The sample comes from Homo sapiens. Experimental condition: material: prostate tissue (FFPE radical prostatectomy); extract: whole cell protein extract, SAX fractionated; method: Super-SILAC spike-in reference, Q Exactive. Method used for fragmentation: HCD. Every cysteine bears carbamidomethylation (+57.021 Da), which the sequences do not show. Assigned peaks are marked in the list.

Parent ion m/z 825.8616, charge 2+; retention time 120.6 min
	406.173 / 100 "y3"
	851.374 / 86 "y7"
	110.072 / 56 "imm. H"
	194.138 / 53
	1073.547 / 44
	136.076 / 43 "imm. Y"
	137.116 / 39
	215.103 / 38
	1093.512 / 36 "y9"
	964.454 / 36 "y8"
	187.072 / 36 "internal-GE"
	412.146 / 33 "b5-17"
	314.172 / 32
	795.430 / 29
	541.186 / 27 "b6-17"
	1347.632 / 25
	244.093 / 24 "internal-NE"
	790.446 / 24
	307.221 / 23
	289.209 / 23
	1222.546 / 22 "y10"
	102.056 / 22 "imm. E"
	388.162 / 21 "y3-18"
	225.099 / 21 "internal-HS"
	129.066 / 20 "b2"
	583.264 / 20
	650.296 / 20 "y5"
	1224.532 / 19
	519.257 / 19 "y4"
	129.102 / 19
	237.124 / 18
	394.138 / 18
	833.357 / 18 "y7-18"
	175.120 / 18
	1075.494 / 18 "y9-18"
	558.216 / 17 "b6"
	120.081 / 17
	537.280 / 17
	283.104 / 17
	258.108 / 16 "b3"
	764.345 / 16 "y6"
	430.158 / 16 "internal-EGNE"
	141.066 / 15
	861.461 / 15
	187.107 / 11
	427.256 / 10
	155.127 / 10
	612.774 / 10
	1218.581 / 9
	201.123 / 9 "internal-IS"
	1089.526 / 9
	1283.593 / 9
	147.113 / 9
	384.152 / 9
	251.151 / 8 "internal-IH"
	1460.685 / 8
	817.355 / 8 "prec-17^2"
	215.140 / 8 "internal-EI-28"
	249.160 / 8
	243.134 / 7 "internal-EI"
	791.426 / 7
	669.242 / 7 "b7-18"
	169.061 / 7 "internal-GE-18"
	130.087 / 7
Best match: AGEGNEEISNMIHSY
Posterior probability: 99%
PTMs: none | Error: +5.7 ppm | Intensity explained: 55% | From protein: Kinesin-like protein KIF21A (KIF21A, Q7Z4S6)